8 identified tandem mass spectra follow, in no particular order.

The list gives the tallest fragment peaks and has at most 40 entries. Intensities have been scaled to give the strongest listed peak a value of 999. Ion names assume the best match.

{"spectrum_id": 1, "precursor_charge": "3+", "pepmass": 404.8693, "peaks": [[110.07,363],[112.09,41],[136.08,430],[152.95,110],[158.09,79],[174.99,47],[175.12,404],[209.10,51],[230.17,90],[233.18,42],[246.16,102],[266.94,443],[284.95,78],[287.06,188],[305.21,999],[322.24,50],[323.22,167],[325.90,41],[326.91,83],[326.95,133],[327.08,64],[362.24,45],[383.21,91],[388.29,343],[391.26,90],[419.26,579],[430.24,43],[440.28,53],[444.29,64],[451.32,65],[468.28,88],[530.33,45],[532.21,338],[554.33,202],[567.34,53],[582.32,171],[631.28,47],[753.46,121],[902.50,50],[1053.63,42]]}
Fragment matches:
175.12: y1
246.16: y2
383.21: y3
532.21: y4
631.28: y5
419.26: b1
582.32: b2
158.09: y1-NH3
391.26: a1
554.33: a2
209.10: int. HA
287.06: int. C[+45.9877]H
110.07: immonium H
112.09: immonium R-NH3
136.08: immonium Y
305.21: whole tag
Sequence: [+304.2071]-NYVC[+45.9877]HAR 0.90

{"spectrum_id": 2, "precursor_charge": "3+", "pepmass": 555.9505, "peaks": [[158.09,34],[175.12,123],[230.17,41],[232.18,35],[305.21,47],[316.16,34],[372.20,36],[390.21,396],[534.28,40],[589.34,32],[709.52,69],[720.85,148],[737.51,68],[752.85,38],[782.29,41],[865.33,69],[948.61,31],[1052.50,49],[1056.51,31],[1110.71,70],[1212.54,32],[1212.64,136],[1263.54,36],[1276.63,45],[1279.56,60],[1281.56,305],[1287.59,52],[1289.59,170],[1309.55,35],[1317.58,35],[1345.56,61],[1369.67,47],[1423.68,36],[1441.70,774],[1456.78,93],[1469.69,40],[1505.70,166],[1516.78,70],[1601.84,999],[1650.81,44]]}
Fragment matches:
175.12: y1
390.21: y3
782.29: y6
737.51: b1
1276.63: b5
158.09: y1-NH3
372.20: y3-H2O
865.33: y7-CH4SO
948.61: b3-CH4SO
1212.64: b5-CH4SO
709.52: a1
305.21: whole tag
Sequence: [+304.2071]-K[+304.2071]M[+15.9949]QC[+45.9877]DQSR 0.90

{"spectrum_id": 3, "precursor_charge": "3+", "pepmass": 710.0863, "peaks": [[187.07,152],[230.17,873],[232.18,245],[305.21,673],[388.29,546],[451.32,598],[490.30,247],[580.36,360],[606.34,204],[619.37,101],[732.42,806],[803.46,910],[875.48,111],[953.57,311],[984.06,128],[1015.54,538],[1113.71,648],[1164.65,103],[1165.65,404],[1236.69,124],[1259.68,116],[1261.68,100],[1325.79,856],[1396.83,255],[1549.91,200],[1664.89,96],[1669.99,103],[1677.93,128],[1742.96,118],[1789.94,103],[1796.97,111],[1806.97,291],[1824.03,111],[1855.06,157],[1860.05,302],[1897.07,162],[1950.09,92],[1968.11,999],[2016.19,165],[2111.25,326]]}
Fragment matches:
451.32: y1
580.36: y2
1113.71: y4
1325.79: y6
1396.83: y7
732.42: b4
803.46: b5
1015.54: b7
1677.93: b10
619.37: int. GEK[TMTpro]
875.48: int. PDTK[TMTpro]E
305.21: whole tag
Sequence: [Acetyl]-AGEK[TMTpro]APDTK[TMTpro]EK[TMTpro] 0.99

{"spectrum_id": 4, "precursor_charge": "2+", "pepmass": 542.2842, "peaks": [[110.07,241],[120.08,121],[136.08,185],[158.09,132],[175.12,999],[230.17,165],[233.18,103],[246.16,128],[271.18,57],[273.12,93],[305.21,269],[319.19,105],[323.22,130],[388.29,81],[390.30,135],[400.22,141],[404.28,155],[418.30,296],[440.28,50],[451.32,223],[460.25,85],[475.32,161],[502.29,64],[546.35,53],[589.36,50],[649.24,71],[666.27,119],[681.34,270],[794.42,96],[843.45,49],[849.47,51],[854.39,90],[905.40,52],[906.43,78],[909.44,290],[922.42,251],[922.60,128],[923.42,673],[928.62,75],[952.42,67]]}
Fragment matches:
175.12: y1
460.25: y4
666.27: y6
418.30: b1
475.32: b2
681.34: b4
794.42: b5
909.44: b6
158.09: y1-NH3
273.12: y2-NH3
649.24: y6-NH3
390.30: a1
305.21: whole tag
Sequence: [+304.2071]-IGC[+45.9877]GLDR 0.90

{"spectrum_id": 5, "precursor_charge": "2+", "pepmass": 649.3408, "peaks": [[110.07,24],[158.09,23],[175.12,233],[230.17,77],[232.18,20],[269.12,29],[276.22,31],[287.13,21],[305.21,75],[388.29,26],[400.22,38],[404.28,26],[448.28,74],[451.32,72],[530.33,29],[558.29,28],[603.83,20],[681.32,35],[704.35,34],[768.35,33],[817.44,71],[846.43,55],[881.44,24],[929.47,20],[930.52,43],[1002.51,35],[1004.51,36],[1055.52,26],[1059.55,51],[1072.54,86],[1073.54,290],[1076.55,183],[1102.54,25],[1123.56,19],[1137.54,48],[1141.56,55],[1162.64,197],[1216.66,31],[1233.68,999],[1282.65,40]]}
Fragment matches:
175.12: y1
530.33: y4
846.43: y7
681.32: b3
768.35: b4
881.44: b5
1123.56: b7
158.09: y1-NH3
287.13: y2-NH3
400.22: y3-NH3
704.35: b4-CH4SO
817.44: b5-CH4SO
930.52: b6-CH4SO
305.21: whole tag
Sequence: [TMTpro]-M[Oxidation]NDSLLER 0.99

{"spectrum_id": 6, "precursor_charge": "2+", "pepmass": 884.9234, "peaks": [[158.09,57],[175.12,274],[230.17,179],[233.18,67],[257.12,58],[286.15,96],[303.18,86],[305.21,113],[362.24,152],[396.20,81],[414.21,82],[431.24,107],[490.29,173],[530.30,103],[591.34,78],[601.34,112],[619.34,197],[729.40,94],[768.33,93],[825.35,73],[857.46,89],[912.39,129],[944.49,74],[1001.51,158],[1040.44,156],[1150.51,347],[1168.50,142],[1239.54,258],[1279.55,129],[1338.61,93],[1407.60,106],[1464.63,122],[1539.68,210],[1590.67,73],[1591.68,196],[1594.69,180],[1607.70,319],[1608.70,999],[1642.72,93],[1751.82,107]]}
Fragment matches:
175.12: y1
303.18: y2
431.24: y3
530.30: y4
601.34: y5
729.40: y6
857.46: y7
944.49: y8
1001.51: y9
1150.51: y10
1279.55: y11
1407.60: y12
362.24: b1
490.29: b2
619.34: b3
768.33: b4
825.35: b5
912.39: b6
1040.44: b7
1168.50: b8
1239.54: b9
1338.61: b10
158.09: y1-NH3
286.15: y2-NH3
414.21: y3-NH3
591.34: a3
257.12: int. QQ
305.21: whole tag
Sequence: [+304.2071]-GQEC[+45.9877]GSQQAVQQR 0.90

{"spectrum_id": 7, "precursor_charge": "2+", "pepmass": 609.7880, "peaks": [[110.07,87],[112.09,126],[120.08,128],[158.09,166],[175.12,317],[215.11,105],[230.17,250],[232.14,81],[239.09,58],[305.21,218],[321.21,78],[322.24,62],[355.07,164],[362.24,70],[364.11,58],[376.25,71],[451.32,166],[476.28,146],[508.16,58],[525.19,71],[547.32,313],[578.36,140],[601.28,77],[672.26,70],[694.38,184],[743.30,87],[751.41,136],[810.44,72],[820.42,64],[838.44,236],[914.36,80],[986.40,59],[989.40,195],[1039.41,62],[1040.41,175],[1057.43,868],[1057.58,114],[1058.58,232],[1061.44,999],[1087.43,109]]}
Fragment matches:
175.12: y1
232.14: y2
525.19: y5
672.26: y6
743.30: y7
362.24: b1
476.28: b2
547.32: b3
694.38: b4
751.41: b5
838.44: b6
158.09: y1-NH3
215.11: y2-NH3
364.11: y3-NH3
508.16: y5-NH3
820.42: b6-H2O
810.44: a6
601.28: parent-NH3²⁺
112.09: immonium R-NH3
120.08: immonium F
305.21: whole tag
Sequence: [+304.2071]-GNAFGSC[+45.9877]GR 0.90

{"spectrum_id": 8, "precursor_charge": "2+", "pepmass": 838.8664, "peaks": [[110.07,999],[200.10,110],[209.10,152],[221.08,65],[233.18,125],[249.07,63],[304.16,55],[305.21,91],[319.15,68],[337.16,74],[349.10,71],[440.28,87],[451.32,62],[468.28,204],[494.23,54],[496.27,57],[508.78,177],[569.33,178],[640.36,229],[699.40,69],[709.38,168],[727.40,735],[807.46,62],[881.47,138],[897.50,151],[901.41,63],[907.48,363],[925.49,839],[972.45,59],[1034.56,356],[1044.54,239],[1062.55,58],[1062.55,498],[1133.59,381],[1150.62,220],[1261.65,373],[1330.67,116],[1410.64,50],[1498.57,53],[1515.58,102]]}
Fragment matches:
468.28: b1
569.33: b2
640.36: b3
727.40: b4
925.49: b6
1062.55: b7
1133.59: b8
1261.65: b9
1410.64: b10
249.07: y2-H2O
709.38: b4-H2O
907.48: b6-H2O
1044.54: b7-H2O
440.28: a1
699.40: a4
897.50: a6
1034.56: a7
200.10: int. AQ
209.10: int. HA
337.16: int. HAQ
349.10: int. AQC[+45.9877]
110.07: immonium H
305.21: whole tag
Sequence: [+304.2071]-YTASPTHAQC[+45.9877]VC[+45.9877] 0.90

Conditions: Source species: Mus musculus. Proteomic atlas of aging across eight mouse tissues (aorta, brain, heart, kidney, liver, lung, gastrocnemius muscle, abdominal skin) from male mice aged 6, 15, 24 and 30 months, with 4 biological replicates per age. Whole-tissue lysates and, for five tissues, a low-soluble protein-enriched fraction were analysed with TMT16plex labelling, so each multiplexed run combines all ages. Cleaved with trypsin. Instrument for these spectra: Orbitrap Fusion Lumos.